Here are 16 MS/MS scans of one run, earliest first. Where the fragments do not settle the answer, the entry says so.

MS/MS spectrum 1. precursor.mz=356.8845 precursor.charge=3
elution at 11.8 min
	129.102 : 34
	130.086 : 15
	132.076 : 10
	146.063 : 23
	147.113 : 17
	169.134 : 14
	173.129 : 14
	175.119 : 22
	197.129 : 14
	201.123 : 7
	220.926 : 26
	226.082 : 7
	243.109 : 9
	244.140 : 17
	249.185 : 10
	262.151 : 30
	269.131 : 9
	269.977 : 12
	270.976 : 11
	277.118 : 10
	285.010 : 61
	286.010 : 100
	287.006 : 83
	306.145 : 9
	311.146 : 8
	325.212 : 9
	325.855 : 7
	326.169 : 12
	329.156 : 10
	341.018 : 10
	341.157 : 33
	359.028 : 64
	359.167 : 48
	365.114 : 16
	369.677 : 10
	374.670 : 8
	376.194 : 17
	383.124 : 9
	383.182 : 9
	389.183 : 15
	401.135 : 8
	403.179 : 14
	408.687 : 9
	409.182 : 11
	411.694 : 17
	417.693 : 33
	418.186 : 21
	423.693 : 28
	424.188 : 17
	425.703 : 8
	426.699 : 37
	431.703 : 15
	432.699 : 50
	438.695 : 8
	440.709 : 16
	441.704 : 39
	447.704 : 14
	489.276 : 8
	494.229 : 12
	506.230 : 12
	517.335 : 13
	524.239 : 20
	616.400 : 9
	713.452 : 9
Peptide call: NQLPVELKK, 0.85 / something unlisted, 0.15
Formula: C48H85N13O14 | Calculated mass: 1067.6339 Da | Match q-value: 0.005 | Observed mass: 1067.632 Da
Labelled peaks:
y1-H2O	129.102
y1-NH3	130.086
y1	147.113
b2-NH3	226.082
b2	243.109
y4	517.335
y5	616.400
y6	713.452

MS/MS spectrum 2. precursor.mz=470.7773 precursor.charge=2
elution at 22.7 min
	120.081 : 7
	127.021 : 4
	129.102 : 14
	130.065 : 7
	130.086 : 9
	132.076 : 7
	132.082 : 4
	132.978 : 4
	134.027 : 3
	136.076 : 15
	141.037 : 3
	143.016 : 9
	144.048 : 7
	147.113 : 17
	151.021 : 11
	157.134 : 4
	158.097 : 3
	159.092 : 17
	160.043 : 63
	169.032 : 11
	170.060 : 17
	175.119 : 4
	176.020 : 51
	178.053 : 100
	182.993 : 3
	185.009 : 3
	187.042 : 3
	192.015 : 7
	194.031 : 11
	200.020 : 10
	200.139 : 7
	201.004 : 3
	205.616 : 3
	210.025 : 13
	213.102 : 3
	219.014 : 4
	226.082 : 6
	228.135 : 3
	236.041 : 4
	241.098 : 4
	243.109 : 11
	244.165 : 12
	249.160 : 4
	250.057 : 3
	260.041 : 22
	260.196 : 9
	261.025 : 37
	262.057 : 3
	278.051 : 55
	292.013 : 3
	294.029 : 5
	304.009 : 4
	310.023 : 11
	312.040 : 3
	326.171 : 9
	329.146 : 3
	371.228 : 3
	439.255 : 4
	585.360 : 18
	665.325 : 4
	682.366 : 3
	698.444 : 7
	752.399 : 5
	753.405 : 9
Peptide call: NQLPVELK, 0.55 / something unlisted, 0.45
Observed mass: 939.540 Da
Labelled peaks:
y1-H2O	129.102
y1-NH3	130.086
y1	147.113
b2-NH3	226.082
b2	243.109
y2	260.196
y3-H2O	371.228
y5	585.360
y6	698.444

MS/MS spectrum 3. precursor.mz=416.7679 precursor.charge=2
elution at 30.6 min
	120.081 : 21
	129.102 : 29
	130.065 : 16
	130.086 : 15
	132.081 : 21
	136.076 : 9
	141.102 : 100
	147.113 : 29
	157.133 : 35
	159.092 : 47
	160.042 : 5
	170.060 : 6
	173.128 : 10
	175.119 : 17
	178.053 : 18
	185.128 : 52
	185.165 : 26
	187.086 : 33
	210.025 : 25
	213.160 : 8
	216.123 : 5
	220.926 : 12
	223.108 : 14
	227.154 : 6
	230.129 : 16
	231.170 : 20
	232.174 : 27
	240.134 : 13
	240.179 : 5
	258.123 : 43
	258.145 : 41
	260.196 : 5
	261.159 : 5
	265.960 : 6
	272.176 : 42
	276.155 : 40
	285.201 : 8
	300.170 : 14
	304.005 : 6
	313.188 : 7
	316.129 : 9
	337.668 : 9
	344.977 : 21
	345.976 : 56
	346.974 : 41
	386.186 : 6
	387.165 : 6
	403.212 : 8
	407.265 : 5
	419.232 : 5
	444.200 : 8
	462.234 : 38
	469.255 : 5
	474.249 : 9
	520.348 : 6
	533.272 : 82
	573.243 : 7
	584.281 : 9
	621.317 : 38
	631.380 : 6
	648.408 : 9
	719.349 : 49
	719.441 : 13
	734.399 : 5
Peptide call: LAQLFIK, 0.95
Formula: C41H69N9O9 | Calculated mass: 831.5218 Da | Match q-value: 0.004 | Observed mass: 831.521 Da
Labelled peaks:
imm. F	120.081
y1-H2O	129.102
y1-NH3	130.086
y1	147.113
a2	157.133
b2	185.128
y2	260.196
b3	313.188
y3	407.265
y4	520.348
y5-NH3	631.380
y5	648.408
y6	719.441

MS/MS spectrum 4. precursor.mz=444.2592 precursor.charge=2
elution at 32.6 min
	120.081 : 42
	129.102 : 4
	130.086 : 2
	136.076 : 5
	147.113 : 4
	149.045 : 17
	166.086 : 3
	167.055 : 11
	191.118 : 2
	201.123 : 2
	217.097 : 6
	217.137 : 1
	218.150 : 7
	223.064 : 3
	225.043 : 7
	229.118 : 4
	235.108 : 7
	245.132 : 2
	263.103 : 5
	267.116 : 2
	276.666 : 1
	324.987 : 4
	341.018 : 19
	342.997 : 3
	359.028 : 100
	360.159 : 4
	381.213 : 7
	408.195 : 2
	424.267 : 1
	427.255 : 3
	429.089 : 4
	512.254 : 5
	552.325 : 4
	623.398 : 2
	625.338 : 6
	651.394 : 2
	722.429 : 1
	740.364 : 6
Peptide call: RGPLQVAF, 0.50 / something unlisted, 0.50
Observed mass: 886.504 Da
Labelled peaks:
imm. F	120.081
y1	166.086
b5²⁺	276.666
b4	424.267
b5	552.325
a6	623.398
b6	651.394
b7	722.429

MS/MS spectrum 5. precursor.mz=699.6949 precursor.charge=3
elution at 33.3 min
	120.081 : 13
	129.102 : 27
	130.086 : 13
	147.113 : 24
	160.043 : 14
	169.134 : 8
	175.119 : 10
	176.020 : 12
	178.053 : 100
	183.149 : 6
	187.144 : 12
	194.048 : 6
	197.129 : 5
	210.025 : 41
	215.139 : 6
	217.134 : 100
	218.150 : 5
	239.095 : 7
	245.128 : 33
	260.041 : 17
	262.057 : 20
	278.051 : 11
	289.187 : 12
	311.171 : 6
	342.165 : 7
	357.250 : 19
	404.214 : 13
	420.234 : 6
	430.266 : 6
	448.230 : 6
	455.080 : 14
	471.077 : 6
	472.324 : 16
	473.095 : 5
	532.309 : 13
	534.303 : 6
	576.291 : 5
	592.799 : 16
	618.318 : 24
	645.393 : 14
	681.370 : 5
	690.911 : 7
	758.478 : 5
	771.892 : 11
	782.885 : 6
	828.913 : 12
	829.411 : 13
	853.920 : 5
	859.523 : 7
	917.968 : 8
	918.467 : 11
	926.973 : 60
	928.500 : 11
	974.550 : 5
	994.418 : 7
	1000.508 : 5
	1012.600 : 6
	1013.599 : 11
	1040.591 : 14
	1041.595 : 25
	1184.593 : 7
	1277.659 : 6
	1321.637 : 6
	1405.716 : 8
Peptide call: PFPVNHGASSEDTLLKDAAK, 0.99
Formula: C92H145N25O31 | Calculated mass: 2096.0538 Da | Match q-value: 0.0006 | Observed mass: 2096.063 Da
Labelled peaks:
imm. F	120.081
y1-H2O	129.102
y1-NH3	130.086
y1	147.113
internal-PV-CO	169.134
internal-TL-CO	187.144
internal-PV	197.129
internal-TL	215.139
a2	217.134
y2	218.150
b2	245.128
y3	289.187
internal-PVN	311.171
y4	404.214
y8²⁺	430.266
internal-PVNH	448.230
y5	532.309
internal-PVNHGA	576.291
y18³⁺	618.318
y6	645.393
y7	758.478
y15²⁺	771.892
y16²⁺	828.913
y16²⁺+i	829.411
y8	859.523
y18-H2O²⁺	917.968
y18-NH3²⁺	918.467
y18²⁺	926.973
y9	974.550
y19²⁺	1000.508
y12	1277.659
y14	1405.716

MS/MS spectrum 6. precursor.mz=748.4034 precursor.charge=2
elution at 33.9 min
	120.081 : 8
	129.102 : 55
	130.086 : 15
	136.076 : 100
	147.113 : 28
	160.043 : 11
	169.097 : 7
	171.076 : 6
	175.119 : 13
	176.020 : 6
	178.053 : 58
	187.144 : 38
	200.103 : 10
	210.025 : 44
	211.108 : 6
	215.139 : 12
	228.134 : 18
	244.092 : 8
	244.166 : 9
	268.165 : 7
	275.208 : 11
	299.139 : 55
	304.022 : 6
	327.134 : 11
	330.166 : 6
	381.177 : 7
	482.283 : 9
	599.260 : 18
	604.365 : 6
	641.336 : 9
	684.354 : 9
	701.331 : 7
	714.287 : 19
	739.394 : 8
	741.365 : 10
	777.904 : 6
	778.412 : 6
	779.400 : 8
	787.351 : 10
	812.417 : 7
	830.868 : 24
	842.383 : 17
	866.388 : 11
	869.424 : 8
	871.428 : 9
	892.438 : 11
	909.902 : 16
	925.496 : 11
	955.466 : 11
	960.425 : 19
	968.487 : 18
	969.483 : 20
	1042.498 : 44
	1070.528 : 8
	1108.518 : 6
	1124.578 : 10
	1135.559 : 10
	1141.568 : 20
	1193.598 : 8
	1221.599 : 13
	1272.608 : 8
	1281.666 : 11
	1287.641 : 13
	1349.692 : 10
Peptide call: TIDQLLADESLKK + a sodium ion in place of a proton (+21.982 Da) (site open), 0.90
Observed mass: 1494.792 Da
Labelled peaks:
y1-H2O	129.102
y1-NH3	130.086
y1	147.113
a2	187.144
b2	215.139
y2	275.208
b3	330.166
y5	604.365
y11²⁺	641.336
parent-H2O²⁺	739.394
y7	812.417
b8	892.438
y8	925.496
b10	1108.518
a11	1193.598
b11	1221.599
y11	1281.666
b12	1349.692

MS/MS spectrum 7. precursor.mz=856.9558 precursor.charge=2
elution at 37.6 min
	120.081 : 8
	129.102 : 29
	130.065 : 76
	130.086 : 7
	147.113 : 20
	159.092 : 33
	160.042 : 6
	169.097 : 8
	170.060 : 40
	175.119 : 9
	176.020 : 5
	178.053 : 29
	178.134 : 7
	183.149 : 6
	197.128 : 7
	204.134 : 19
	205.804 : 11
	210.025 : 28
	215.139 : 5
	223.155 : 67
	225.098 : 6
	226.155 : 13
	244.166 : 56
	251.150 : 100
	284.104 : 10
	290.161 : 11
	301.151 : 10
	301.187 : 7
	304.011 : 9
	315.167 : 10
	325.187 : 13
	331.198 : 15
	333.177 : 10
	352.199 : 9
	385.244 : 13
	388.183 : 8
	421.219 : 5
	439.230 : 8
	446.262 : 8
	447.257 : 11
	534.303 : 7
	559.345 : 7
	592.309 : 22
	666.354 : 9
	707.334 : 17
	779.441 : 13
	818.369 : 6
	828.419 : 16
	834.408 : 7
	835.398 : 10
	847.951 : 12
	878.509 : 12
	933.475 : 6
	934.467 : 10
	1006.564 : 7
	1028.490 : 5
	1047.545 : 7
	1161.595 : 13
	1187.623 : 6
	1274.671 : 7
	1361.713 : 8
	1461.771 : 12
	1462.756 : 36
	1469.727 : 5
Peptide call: HLTSLNLVQN(+0.98)NFSPK, 0.98
Formula: C76H121N21O24 | Calculated mass: 1711.8893 Da | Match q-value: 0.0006 | Observed mass: 1711.897 Da
Labelled peaks:
imm. F	120.081
y1-H2O	129.102
y1-NH3	130.086
y1	147.113
internal-LT-H2O	197.128
internal-LT	215.139
a2	223.155
y2-H2O	226.155
y2	244.166
b2	251.150
internal-SLN	315.167
y3	331.198
b3	352.199
b4-H2O	421.219
b4	439.230
b5-H2O	534.303
y5	592.309
b6	666.354
y6	707.334
b7	779.441
y7-NH3	818.369
y7	835.398
parent-H2O²⁺	847.951
b8	878.509
y8	934.467
b9	1006.564
y9	1047.545
y10	1161.595
y11	1274.671
y12	1361.713
y13	1462.756
b13	1469.727

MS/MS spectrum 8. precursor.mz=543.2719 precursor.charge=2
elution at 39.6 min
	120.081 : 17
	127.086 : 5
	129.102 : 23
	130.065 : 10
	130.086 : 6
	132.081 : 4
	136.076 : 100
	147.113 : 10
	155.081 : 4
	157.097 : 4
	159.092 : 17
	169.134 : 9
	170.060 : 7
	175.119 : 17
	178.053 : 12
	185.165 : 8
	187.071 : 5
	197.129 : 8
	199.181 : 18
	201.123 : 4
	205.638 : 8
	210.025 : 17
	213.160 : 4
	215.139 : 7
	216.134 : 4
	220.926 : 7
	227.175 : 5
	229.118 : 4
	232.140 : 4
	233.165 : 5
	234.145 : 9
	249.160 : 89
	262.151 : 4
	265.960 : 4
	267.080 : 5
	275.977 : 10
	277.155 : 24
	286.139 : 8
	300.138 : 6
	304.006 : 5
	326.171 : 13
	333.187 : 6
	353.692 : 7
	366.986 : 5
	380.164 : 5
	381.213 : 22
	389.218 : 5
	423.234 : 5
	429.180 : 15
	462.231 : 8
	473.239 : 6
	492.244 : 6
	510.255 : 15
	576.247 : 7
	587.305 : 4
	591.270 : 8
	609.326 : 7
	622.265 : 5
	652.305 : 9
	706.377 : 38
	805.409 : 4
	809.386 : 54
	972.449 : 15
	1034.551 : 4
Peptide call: LYCPVEFSK, 0.99
Formula: C51H76N10O14S | Calculated mass: 1084.5263 Da | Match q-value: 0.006 | Observed mass: 1084.529 Da
Labelled peaks:
imm. F	120.081
y1-H2O	129.102
y1-NH3	130.086
imm. Y	136.076
y1	147.113
internal-PV-CO	169.134
internal-PV	197.129
internal-VE-CO	201.123
y2-H2O	216.134
internal-VE	229.118
y2	234.145
a2	249.160
internal-YC	267.080
b2	277.155
internal-CPV	300.138
internal-PVE	326.171
y6²⁺	353.692
b3	380.164
y3	381.213
internal-CPVE	429.180
internal-PVEF	473.239
y4-H2O	492.244
y4	510.255
y5	609.326
y6	706.377
y7	809.386
y8	972.449

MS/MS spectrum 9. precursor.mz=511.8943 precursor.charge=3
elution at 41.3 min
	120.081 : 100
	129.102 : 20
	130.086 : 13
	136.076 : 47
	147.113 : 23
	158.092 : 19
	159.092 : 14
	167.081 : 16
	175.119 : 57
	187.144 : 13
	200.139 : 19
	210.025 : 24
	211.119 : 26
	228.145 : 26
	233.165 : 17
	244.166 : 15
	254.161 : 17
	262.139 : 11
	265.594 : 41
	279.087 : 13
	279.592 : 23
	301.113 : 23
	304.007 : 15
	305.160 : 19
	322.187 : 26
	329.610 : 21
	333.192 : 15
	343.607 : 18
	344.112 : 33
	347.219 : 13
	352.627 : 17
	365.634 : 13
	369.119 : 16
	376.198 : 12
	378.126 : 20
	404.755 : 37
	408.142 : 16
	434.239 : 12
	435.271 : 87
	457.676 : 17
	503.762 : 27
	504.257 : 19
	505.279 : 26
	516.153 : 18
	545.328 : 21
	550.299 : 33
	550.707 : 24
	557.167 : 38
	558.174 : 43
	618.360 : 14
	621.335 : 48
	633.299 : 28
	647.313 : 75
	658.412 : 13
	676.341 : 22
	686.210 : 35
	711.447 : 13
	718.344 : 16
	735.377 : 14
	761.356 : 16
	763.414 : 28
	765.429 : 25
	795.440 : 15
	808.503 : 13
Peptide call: ARFEELNADLFR and an iron(III) ion in place of three protons (+52.911 Da), position not fixed by the fragments, 0.90
Observed mass: 1532.661 Da
Labelled peaks:
imm. F	120.081
y1-NH3	158.092
y1	175.119
b2-NH3	211.119
b2	228.145
b4²⁺	279.087
internal-NAD	301.113
y2-NH3	305.160
y2	322.187
b5²⁺	343.607
a3	347.219
y3	435.271
y4	550.299
b4	557.167
y5	621.335
b5	686.210
y6	735.377

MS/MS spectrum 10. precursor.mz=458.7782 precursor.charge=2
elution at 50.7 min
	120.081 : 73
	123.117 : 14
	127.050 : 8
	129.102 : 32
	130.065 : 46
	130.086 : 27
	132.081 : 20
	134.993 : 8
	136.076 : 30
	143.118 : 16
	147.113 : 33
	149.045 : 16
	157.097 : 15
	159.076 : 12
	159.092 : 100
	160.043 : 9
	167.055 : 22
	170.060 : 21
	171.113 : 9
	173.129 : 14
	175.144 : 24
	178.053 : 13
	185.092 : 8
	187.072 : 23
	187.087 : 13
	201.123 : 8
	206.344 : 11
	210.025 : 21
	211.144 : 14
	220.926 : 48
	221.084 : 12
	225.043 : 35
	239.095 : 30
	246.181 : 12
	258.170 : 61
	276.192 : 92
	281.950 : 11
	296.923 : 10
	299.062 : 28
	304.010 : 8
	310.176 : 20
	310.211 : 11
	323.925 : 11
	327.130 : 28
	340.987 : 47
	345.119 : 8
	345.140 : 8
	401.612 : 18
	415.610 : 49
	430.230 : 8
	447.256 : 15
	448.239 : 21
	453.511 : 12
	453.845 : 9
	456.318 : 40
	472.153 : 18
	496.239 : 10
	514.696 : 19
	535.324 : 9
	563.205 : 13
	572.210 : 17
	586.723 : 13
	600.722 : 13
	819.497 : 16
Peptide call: PSYIPLVK, 0.80 / something unlisted, 0.20
Observed mass: 915.542 Da
Labelled peaks:
y1-H2O	129.102
y1-NH3	130.086
imm. Y	136.076
y1	147.113
a2	157.097
b2	185.092
y2	246.181
y4	456.318
y7	819.497

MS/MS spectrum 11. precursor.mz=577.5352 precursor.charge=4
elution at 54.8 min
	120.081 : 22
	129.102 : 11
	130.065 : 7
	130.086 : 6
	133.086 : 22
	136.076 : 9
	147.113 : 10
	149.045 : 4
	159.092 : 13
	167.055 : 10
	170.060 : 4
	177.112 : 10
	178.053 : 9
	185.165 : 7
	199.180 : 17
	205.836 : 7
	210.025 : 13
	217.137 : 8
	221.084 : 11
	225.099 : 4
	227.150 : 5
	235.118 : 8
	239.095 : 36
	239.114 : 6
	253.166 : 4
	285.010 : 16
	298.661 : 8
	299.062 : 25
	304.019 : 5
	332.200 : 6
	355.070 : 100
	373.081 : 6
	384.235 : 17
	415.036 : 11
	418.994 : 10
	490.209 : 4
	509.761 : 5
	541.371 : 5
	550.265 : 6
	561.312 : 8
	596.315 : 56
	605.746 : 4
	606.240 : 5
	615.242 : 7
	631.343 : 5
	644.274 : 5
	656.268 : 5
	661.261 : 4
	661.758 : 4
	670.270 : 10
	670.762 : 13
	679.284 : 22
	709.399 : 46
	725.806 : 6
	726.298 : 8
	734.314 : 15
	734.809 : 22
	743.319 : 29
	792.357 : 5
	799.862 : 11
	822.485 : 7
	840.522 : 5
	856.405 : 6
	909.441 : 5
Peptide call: LRNPDLIQAGYYSFGLANEK plus a potassium ion in place of a proton (+37.956 Da), site not determined, 0.40 / something unlisted, 0.60
Observed mass: 2306.112 Da
Labelled peaks:
imm. F	120.081
y1-H2O	129.102
y1-NH3	130.086
imm. Y	136.076
y1	147.113
y2-NH3²⁺	149.045
b2-NH3	253.166
b5²⁺	298.661
b3	384.235
b5	596.315
b6	709.399
y13-H2O²⁺	734.314
y13-NH3²⁺	734.809
y13²⁺	743.319
y14²⁺	799.862
b7	822.485
y15²⁺	856.405

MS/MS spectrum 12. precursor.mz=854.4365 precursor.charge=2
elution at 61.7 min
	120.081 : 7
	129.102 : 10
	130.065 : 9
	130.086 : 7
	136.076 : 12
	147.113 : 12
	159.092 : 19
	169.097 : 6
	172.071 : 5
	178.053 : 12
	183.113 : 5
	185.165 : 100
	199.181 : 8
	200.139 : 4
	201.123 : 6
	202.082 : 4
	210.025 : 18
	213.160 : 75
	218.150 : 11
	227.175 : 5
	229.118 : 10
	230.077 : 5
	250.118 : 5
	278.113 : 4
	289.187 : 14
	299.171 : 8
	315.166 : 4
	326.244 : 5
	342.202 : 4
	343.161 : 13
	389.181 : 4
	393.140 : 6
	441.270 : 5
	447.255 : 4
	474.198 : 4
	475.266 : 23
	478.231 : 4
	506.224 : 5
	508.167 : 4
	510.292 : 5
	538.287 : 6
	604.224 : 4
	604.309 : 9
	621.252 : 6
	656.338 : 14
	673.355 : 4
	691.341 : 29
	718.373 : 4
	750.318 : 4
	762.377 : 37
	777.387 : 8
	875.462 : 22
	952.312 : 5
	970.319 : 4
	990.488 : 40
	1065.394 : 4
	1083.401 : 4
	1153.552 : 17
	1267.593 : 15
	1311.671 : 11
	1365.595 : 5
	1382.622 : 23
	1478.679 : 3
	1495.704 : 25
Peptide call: VILDNYDLASEWAAK, 0.99
Formula: C78H118N18O25 | Calculated mass: 1706.8516 Da | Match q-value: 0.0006 | Observed mass: 1706.858 Da
Labelled peaks:
y1-H2O	129.102
y1-NH3	130.086
imm. Y	136.076
y1	147.113
imm. W	159.092
a2	185.165
internal-IL-CO	199.181
y2-H2O	200.139
y2-NH3	201.123
internal-DN-CO	202.082
b2	213.160
y2	218.150
internal-IL	227.175
internal-LD	229.118
internal-DN	230.077
internal-NY-CO	250.118
internal-NY	278.113
y3	289.187
b3	326.244
internal-ILD	342.202
internal-LDN	343.161
internal-DNY	393.140
b4	441.270
internal-ASEW	474.198
y4	475.266
internal-LDNY	506.224
internal-DNYD	508.167
b5-NH3	538.287
y5	604.309
y6	691.341
b6	718.373
y7	762.377
y8	875.462
y9	990.488
y10	1153.552
y11	1267.593
y12-NH3	1365.595
y12	1382.622
y13-NH3	1478.679
y13	1495.704

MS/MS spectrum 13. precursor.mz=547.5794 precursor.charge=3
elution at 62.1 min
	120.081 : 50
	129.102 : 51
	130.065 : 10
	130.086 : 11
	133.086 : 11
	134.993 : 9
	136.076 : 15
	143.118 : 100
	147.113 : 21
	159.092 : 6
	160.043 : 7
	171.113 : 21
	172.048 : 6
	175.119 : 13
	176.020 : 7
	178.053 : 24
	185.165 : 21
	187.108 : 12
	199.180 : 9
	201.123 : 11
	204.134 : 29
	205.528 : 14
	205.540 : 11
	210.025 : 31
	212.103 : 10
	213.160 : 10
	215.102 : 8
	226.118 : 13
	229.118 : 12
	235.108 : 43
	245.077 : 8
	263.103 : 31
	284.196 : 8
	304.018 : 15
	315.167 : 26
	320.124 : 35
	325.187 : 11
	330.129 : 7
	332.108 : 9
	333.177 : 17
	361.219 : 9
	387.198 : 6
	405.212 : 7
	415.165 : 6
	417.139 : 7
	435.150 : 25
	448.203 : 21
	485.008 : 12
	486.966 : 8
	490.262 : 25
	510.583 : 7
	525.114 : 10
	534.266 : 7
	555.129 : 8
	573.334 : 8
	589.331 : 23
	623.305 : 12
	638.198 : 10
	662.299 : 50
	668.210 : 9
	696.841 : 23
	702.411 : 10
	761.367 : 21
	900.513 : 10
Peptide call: GLSDELVLVDVDEGK with an iron(III) ion in place of three protons (+52.911 Da); the site is not settled, 0.90
Observed mass: 1639.716 Da
Labelled peaks:
y1-H2O	129.102
y1-NH3	130.086
a2	143.118
y1	147.113
b2	171.113
y2-NH3	187.108
y2	204.134
y3-H2O	315.167
internal-DVD	330.129
y3	333.177
y4	448.203
b5	555.129
y6	662.299
b6	668.210
y7	761.367

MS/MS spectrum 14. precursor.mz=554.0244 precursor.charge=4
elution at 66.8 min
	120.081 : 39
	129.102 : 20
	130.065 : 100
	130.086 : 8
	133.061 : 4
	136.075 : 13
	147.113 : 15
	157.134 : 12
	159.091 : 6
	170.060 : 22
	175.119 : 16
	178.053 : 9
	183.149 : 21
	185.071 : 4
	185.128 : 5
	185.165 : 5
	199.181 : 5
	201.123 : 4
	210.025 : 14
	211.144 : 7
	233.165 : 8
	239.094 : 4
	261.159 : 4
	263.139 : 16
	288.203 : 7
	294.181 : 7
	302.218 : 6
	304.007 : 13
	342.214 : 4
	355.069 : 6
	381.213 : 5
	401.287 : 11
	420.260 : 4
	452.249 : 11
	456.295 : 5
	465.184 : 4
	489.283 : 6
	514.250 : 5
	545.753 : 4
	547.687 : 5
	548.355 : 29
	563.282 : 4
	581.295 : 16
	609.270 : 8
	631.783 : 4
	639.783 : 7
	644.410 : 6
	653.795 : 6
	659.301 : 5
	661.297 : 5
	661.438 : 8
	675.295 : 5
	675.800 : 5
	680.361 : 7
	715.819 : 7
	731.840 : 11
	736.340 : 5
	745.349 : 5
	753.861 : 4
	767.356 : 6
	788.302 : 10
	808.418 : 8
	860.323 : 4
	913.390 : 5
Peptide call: LAPITSDPTEATAVGAVEASFK + a potassium ion in place of a proton (+37.956 Da) (site open), 0.40 / something unlisted, 0.60
Observed mass: 2212.068 Da
Labelled peaks:
imm. F	120.081
y1-H2O	129.102
y1-NH3	130.086
y1	147.113
a2	157.134
b2	185.128
y2	294.181
y3	381.213
y4	452.249
internal-PITSD	514.250
y5-H2O	563.282
y5	581.295
y13²⁺	659.301
y6	680.361
y8	808.418

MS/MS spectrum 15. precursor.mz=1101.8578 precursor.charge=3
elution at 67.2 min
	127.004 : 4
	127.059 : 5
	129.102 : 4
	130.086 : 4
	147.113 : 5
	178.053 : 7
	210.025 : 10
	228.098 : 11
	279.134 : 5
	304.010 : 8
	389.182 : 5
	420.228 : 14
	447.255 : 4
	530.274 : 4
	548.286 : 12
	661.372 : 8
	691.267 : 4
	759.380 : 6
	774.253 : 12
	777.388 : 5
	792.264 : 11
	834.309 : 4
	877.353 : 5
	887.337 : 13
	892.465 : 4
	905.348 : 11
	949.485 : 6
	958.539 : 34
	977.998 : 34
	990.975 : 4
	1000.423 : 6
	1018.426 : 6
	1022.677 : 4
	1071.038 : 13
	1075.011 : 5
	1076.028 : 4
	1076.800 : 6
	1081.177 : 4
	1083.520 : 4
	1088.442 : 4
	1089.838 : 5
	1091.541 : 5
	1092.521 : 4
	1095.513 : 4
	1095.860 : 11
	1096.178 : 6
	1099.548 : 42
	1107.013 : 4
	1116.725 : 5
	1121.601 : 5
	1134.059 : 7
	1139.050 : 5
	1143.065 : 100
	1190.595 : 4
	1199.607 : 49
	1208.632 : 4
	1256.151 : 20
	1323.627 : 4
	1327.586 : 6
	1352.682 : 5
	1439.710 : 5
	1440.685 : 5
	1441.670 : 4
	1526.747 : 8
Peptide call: C(+57.02)AAAGTEC(+57.02)LISGWGNTKSSGSSYPSLLQC(+57.02)LK, 0.90
Formula: C139H223N39O48S3 | Calculated mass: 3302.5370 Da | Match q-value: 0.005 | Observed mass: 3302.552 Da
Labelled peaks:
y1-H2O	129.102
y1-NH3	130.086
y1	147.113
y3	420.228
y4-H2O	530.274
y4	548.286
y5	661.372
y8	958.539
parent-NH3³⁺	1096.178
y9	1121.601
y10	1208.632
y12	1352.682
y13	1439.710
y14	1526.747

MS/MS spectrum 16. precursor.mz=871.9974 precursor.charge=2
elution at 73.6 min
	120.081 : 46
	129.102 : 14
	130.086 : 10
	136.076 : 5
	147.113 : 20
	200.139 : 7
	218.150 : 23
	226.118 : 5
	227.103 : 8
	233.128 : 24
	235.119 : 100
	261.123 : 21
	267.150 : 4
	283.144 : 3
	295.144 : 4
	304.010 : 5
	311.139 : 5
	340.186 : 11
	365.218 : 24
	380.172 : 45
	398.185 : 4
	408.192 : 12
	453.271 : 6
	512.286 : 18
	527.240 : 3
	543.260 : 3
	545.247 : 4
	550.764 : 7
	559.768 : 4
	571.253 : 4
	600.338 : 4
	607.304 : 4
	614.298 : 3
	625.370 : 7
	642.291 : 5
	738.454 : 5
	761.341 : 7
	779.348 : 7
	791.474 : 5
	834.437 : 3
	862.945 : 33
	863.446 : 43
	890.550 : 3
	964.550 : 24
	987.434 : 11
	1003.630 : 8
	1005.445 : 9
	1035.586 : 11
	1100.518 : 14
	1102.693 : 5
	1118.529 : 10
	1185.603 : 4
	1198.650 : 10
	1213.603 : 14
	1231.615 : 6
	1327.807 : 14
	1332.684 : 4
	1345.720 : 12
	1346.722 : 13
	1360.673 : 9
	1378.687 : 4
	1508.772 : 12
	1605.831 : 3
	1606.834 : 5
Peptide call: ASGAEPQVLVQYLVLR, 0.65 / something unlisted, 0.35
Observed mass: 1741.980 Da
Labelled peaks:
imm. Y	136.076
y6	791.474
y7	890.550
y8	1003.630
y9	1102.693
y11	1327.807

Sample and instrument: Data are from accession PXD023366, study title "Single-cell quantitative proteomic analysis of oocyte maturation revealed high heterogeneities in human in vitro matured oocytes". The sample derives from Homo sapiens. Conditions of this sample: material: oocyte (single cell); time: germinal vesicle stage; treatment: none (immature). Protein cleavage by trypsin. The instrument was Q Exactive HF, and the fragmentation method was HCD.